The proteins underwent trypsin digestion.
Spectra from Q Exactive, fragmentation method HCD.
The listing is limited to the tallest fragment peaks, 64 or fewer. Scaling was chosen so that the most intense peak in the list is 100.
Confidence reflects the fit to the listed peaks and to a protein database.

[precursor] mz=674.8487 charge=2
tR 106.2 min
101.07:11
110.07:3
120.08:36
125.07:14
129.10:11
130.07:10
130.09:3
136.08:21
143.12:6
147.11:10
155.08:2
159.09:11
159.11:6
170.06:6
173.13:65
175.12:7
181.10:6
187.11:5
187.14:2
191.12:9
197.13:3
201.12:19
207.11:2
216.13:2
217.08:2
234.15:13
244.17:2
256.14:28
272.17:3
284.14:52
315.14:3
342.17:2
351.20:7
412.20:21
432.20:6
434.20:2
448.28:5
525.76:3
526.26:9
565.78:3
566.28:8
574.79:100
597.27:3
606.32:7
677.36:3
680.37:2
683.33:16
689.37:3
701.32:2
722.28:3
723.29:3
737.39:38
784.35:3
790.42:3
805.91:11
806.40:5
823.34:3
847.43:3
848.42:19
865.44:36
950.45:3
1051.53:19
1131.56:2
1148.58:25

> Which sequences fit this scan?
- TVPWQGTMTLSK 99%

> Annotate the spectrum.
101.07 imm. Q; 129.10 y1-H2O; 130.09 y1-NH3; 147.11 y1; 159.09 imm. W; 173.13 a2; 197.13 VP internal; 201.12 b2; 216.13 y2-H2O; 234.15 y2; 256.14 PW-CO internal; 284.14 PW internal; 315.14 WQ internal; 412.20 PWQ internal; 448.28 y4; 526.26 y9(2+); 565.78 y10-H2O(2+); 566.28 y10-NH3(2+); 574.79 y10(2+); 680.37 y6; 737.39 y7; 847.43 y8-H2O; 848.42 y8-NH3; 865.44 y8; 1051.53 y9; 1131.56 y10-NH3; 1148.58 y10

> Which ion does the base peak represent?
The annotation at m/z 574.79 is y10(2+), which stands for the last 10 residues (PWQGTMTLSK), charge 2+.

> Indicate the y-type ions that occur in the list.
y1, y2, y4, y6, y7, y8, y9 and y10.

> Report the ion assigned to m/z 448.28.
The peak at m/z 448.28 is assigned to y4, which represents the last 4 residues (TLSK), charge 1+.